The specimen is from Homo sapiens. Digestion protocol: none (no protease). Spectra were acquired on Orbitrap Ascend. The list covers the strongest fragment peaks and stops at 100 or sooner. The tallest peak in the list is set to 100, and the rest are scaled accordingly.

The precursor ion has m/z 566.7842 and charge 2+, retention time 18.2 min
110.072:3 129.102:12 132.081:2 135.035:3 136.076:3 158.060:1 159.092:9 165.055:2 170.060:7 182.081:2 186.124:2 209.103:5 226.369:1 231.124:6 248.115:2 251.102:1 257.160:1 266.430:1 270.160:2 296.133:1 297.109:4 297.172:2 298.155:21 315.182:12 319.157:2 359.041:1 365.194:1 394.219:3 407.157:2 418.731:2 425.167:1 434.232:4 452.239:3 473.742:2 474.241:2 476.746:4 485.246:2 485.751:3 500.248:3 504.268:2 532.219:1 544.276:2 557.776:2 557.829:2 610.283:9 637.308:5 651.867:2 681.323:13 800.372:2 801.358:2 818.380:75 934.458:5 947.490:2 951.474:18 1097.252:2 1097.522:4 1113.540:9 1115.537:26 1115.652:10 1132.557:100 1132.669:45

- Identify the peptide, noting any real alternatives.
  1. WKHAGKQDY [90%]

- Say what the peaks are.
  110.072 immonium H, 136.076 immonium Y, 159.092 immonium W, 182.081 y(1), 186.124 internal-GK, 209.103 internal-HA, 257.160 internal-KQ, 297.109 y(2), 297.172 b(2)-H2O, 298.155 b(2)-NH3, 315.182 b(2), 394.219 internal-KHAG, 407.157 y(3)-H2O, 418.731 b(7)²⁺, 425.167 y(3), 434.232 b(3)-H2O, 452.239 b(3), 473.742 y(8)²⁺, 557.776 precursor-H2O²⁺, 610.283 y(5), 681.323 y(6), 800.372 y(7)-H2O, 801.358 y(7)-NH3, 818.380 y(7), 934.458 b(8)-NH3, 951.474 b(8), 1132.557 precursor

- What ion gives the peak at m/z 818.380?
  The annotation at m/z 818.380 is y(7), which stands for the last 7 residues (HAGKQDY), charge 1+.

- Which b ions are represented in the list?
  b2, b3, b7 and b8.

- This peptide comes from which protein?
  Interferon regulatory factor 4 (IRF4, Q15306), residues 54 to 62; the same sequence is also encoded elsewhere (other genes: 1).

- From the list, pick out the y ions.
  y1, y2, y3, y5, y6, y7 and y8.